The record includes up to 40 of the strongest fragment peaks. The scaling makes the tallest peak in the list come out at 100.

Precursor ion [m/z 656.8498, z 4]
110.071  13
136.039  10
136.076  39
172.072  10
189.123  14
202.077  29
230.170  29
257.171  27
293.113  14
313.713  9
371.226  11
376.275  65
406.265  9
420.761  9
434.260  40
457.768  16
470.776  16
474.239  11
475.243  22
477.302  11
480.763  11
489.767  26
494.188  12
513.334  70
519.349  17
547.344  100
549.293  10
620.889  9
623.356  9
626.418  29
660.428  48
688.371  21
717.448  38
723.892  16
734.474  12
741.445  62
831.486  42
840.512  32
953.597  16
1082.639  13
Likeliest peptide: [+229.1629]-GFIIGNM[+15.9949]AESNYELVDLHK[+229.1629]
Match confidence: 0.99
Alternatives: none
Explained intensity: 79%
Bond coverage: 14 of 18
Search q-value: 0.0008
Labelled peaks:
  110.071 imm(H)
  136.076 imm(Y)
  172.072 int GN
  230.170 whole tag
  257.171 y(2)^2+
  293.113 int YE
  313.713 y(3)^2+
  371.226 y(4)^2+
  376.275 y(1)
  406.265 a(2)
  420.761 y(5)^2+
  434.260 b(2)
  477.302 y(6)^2+
  494.188 int ESNY
  513.334 y(2)
  519.349 a(3)
  547.344 b(3)
  623.356 y(8)^2+
  626.418 y(3)
  660.428 b(4)
  717.448 b(5)
  723.892 y(10)^2+
  741.445 y(4)
  831.486 b(6)
  840.512 y(5)
  953.597 y(6)
  1082.639 y(7)

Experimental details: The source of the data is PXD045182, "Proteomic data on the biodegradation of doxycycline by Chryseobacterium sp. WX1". The specimen is from Chryseobacterium sp. P567. Experimental condition: strain: WX1; material: cells; time: 24 h; medium: doxycycline degradation medium. Digestion protease: trypsin. MS/MS on Orbitrap Exploris 480, fragmentation by HCD.